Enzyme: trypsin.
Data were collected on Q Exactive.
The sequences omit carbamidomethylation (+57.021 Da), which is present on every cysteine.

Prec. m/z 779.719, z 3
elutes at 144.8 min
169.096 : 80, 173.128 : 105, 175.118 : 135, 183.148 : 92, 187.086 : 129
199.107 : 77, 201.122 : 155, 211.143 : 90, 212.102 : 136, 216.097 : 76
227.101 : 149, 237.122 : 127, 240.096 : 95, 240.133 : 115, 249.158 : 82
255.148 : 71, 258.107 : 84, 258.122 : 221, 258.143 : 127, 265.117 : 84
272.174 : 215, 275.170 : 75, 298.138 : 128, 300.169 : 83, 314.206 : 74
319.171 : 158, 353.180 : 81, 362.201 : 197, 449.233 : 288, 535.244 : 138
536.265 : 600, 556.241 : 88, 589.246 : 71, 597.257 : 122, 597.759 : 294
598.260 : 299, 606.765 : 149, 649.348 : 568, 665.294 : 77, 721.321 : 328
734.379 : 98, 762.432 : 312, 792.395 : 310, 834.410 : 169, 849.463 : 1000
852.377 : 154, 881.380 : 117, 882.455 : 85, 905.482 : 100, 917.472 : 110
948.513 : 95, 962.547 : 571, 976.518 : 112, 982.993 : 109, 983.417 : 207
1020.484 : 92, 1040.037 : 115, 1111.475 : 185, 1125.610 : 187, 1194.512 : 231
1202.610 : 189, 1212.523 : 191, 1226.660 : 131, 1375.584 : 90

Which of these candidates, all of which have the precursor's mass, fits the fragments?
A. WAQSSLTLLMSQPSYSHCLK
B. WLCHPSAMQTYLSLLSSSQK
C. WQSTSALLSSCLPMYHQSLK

Final answer: B, WLCHPSAMQTYLSLLSSSQK. Matching the b and y ions to the spectrum gives 1 for A, 19 for B and 0 for C.

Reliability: 0.99
Peak annotations:
173.13: internal-LS-CO
201.12: internal-LS
216.10: internal-SQ
237.12: internal-TY-CO
258.14: y2-NH3
265.12: internal-TY
272.17: a2
275.17: y2
300.17: b2
314.21: internal-LSL
362.20: y3
449.23: y4
536.27: y5
556.24: b9++
597.26: b4
597.76: b10-H2O++
598.26: b10-H2O++ isotope
606.77: b10++
649.35: y6
734.38: y13-H2O++
762.43: y7
849.46: y8
852.38: b7
962.55: y9
983.42: b8
1111.48: b9
1125.61: y10
1194.51: b10-H2O
1212.52: b10
1226.66: y11
1375.58: b11